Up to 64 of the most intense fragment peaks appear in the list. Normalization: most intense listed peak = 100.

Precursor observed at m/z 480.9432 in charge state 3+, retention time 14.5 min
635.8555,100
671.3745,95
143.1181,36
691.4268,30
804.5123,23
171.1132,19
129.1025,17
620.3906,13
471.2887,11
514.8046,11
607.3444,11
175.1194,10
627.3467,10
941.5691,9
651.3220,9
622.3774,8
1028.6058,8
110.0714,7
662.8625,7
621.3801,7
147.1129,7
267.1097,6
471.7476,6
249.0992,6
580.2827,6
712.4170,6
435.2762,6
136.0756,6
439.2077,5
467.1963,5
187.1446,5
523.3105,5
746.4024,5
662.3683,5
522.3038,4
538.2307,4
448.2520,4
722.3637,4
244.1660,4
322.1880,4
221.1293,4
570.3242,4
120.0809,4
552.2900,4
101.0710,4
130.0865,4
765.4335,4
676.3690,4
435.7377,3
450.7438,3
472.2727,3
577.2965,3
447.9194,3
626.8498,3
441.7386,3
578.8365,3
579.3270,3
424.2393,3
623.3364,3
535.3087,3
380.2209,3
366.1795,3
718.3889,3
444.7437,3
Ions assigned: 175.1194 y1 +R, 322.1880 y2 +F, 435.2762 y3 +I, 620.3906 y5 +GK, 691.4268 y6 +A, 804.5123 y7 +L, 941.5691 y8 +H, 471.2887 y8^2, 1028.6058 y9 +S, 514.8046 y9^2, 578.8365 y10^2 +Q, 607.3444 y11^2 +G, 635.8555 y12^2 +G, 424.2393 y12^3, 671.3745 y13^2 +A, 447.9194 y13^3, 171.1132 b2 +VA, 570.3242 y10-NH3^2, 626.8498 y12-H2O^2, 627.3467 y12-NH3^2, 662.3683 y13-H2O^2, 662.8625 y13-NH3^2, 143.1181 a2, 101.0710 immonium Q, 110.0714 immonium H, 120.0809 immonium F, 448.2520 y13^3 iso1
Sequences that fit:
1) VAGGQSHLAGKIFR 0.99
Modifications: none | Chemical formula: C64H105N21O17 | Monoisotopic mass: 1439.7997 Da | Mass error: +5.6 ppm | Bonds covered: 12 of 13 | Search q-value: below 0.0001 | From protein: Aspartate aminotransferase (aspC, Q6M080) | Location: 326-339 | Precursor neutral mass: 1439.808 Da

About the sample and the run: Organisms in this study: Nitratidesulfovibrio vulgaris str. Hildenborough and Methanococcus maripaludis S2. Recorded for this sample: treatment: monoculture; material: whole cells; medium: CCMA medium, anaerobic, 37 °C; time: stationary phase. The proteins were cleaved with trypsin. Spectra were acquired by HCD fragmentation; the instrument was Orbitrap Exploris 480.